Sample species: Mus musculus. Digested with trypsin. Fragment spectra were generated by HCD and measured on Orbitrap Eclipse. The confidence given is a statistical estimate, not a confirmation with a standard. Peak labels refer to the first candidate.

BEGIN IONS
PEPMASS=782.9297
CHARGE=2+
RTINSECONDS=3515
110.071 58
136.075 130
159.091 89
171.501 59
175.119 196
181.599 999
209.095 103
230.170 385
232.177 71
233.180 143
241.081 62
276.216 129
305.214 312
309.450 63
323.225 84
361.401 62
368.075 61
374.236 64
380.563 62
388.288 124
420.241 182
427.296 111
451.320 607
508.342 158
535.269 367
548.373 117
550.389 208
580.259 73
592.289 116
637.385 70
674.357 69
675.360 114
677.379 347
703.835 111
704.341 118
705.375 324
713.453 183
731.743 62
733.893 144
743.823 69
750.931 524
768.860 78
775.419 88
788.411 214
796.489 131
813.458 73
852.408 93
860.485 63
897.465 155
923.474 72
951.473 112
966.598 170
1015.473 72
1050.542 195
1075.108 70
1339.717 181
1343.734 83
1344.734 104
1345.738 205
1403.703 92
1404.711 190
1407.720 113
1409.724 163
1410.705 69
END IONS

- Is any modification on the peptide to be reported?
  Affirmative: a TMTpro tag on the N-terminus, oxidation on M5 and a TMTpro tag on K8.

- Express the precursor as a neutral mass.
  1563.845 Da, from (m/z − 1.00728) × 2.

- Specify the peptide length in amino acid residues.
  8 residues long.

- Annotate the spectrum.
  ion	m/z
y1+ +K(tmtpro)	451.320
y2+ +V	550.389
y3+ +Y	713.453
y4+ +M(ox)	860.485
b1+ +(tmtpro)-D	420.241
b2+ +D	535.269
b3+ +G	592.289
b4+ +L	705.375
b5+ +M(ox)	852.408
b6+ +Y	1015.473
y4-CH4SO+	796.489
y6-CH4SO+	966.598
b5-CH4SO+	788.411
b6-CH4SO+	951.473
b7-CH4SO+	1050.542
a4+	677.379
p-CH4SO++	750.931
Imm-Y	136.075
tag ion	305.214

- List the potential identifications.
    (tmtpro)-DDGLM(ox)YVK(tmtpro), 99%

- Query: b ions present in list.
  b1, b2, b3, b4, b5 and b6.

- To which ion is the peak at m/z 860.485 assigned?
  Ion y4+ is the peak at m/z 860.485: the last 4 residues (MYVK), charge 1+.

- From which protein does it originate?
  Arylacetamide deacetylase (Aadac, Q99PG0), residues 346 to 353.

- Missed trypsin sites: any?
  No missed sites.